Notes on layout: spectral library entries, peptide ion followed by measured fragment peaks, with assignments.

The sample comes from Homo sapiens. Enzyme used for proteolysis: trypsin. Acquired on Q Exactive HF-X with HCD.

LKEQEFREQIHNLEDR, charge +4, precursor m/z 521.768
147.11 255
149.05 219
167.06 266
169.05 84
175.12 481 y1
200.14 146
223.06 116
240.10 143
242.19 84 b2
262.10 124
281.05 137
283.05 148
290.14 224 y2
299.06 810
301.06 999
327.21 108
346.97 165
361.03 154
392.19 247 y6++
415.04 99
417.04 458
419.18 178 y3
486.25 137 y11+++
489.24 166
489.49 145
493.75 88
512.80 90
513.29 260
513.77 126
517.51 95 precursor-NH3++++
517.76 107 precursor-NH3++++ M+1
519.25 105
532.27 206 y4
563.29 166
570.31 138
571.95 112 y13+++
594.81 93 b9++
603.28 119
608.96 403
614.96 596 y14+++
618.88 299
632.33 169
634.32 104
643.85 208
646.32 541 y5
651.98 166
656.31 85
657.66 468 y15+++
694.37 108
708.37 236
708.87 252
717.38 106
728.86 126 y11++
745.42 86
759.45 126
783.37 129 y6
786.94 115
793.39 157 y12++
816.45 112
818.41 97
857.42 110 y13++
921.93 89 y14++
922.43 120 y14++ M+1
1795.98 117
Confidence: 99%